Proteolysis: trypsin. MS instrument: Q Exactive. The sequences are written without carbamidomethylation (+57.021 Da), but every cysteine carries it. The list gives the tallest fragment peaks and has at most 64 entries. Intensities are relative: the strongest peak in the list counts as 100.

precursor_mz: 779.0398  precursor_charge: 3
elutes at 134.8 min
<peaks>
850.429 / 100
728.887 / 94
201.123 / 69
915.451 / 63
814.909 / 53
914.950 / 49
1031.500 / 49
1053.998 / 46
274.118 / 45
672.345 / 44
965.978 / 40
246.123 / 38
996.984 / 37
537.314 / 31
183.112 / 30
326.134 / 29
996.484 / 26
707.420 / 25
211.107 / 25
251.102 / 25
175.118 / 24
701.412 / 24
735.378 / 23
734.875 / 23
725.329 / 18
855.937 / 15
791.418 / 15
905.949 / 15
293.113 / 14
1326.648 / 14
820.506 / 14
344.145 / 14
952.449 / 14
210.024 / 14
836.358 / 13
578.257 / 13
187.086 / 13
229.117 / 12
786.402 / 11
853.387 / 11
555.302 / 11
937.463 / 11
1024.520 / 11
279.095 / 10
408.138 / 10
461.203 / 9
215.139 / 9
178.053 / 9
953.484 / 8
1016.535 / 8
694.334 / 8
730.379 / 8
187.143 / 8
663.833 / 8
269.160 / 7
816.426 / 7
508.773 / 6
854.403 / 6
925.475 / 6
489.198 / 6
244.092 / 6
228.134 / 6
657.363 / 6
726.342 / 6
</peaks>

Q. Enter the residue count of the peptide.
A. The peptide is 19 residues long.

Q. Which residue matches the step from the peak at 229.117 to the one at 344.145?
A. The spacing of 115.028 matches aspartate (D), whose residue mass is 115.027.

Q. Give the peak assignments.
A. 175.118 (y1); 701.412 (y5); 1016.535 (y7); 508.773 (y7 2+); 672.345 (y10 2+); 728.887 (y11 2+); 786.402 (y12 2+); 814.909 (y13 2+); 850.429 (y14 2+); 914.950 (y15 2+); 996.484 (y16 2+); 1053.998 (y17 2+); 229.117 (b2); 344.145 (b3); 1326.648 (y10-NH3); 663.833 (y10-NH3 2+); 905.949 (y15-H2O 2+); 211.107 (b2-H2O); 326.134 (b3-H2O); 489.198 (b4-H2O); 201.123 (a2); 244.092 (internal AGD); 251.102 (internal DY-CO); 279.095 (internal DY); 293.113 (internal YE); 408.138 (internal DYE); 915.451 (y15 2+ M+1); 996.984 (y16 2+ M+1)

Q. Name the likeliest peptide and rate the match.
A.
* EVDYEAGDIPTEWEAWIRR [99%]

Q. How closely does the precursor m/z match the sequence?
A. The computed m/z is 779.0378; the error is therefore +2.5 ppm.

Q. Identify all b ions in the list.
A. b2 and b3.